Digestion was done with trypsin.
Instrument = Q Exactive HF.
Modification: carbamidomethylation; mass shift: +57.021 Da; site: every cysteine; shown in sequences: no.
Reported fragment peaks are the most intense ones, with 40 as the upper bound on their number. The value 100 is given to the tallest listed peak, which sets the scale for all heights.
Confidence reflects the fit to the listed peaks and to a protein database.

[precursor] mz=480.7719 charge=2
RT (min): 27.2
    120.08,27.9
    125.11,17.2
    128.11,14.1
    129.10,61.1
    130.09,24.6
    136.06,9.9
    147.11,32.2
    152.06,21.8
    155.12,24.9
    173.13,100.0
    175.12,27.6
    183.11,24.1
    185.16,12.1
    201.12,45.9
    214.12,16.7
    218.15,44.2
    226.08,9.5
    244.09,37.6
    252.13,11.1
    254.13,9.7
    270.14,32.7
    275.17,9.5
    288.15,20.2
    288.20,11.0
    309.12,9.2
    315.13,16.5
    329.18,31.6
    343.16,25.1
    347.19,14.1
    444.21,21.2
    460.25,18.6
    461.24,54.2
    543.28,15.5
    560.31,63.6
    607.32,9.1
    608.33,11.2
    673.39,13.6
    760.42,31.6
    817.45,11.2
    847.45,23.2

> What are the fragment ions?
y(1) +K: 147.11
y(2) +A: 218.15
y(3) +E: 347.19
y(4) +N: 461.24
y(5) +V: 560.31
y(6) +I: 673.39
y(7) +S: 760.42
y(8) +S: 847.45
b(2) +LS: 201.12
b(3) +S: 288.15
y(1)-18: 129.10
y(1)-17: 130.09
y(3)-18: 329.18
y(4)-17: 444.21
y(5)-17: 543.28
b(2)-18: 183.11
b(3)-18: 270.14
a(2): 173.13
internal VN: 214.12
internal NE-18: 226.08
internal NE: 244.09
internal NEA: 315.13
internal VNE: 343.16

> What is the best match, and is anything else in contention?
LSSIVNEAK, near certain, 99%